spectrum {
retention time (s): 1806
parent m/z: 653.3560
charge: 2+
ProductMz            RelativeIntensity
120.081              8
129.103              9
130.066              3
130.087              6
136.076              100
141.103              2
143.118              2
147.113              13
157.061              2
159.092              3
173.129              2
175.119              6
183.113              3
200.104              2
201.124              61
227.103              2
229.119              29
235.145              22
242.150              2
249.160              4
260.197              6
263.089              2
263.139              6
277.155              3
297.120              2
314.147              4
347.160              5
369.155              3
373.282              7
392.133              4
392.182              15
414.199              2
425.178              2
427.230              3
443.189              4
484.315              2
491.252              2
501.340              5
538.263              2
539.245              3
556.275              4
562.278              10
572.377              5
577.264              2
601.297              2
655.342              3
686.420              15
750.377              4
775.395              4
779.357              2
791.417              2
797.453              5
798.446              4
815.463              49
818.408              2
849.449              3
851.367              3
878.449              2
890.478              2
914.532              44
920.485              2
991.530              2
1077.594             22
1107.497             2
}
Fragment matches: y1-H2O 129.103, y1-NH3 130.087, Y immonium 136.076, y1 147.113, int. AQ 200.104, a2 201.124, b2 229.119, int. YV-CO 235.145, int. QL 242.150, int. LY-CO 249.160, y2 260.197, int. YV 263.139, int. LY 277.155, int. NAQ 314.147, y3 373.282, b3 392.182, int. VENA 414.199, int. NAQL 427.230, int. ENAQ 443.189, y4-NH3 484.315, b4 491.252, y4 501.340, y5 572.377, y6 686.420, y7-H2O 797.453, y7 815.463, y8 914.532, y9 1077.594
Peptide call: DLYVENAQLLK
Conf.: 0.99
Close rivals: none
Mass error: -0.1 ppm | Intensity explained: 80% | Backbone bonds with an ion: 9 of 10 | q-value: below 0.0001 | Protein: Isoform 3 of Ninein (NIN, Q8N4C6-10) | Species: Homo sapiens | Residues whose order the peaks leave open: D1-L2

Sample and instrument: Taxonomy: Homo sapiens. The sample: material: stress granule immunoprecipitate; genotype: FUS wild type; treatment: anti-GFP pull-down (GFP-G3BP1); stress: sodium arsenite 0.5 mM. The peptides come from proteins digested with trypsin. Instrument: Orbitrap Exploris 480, HCD.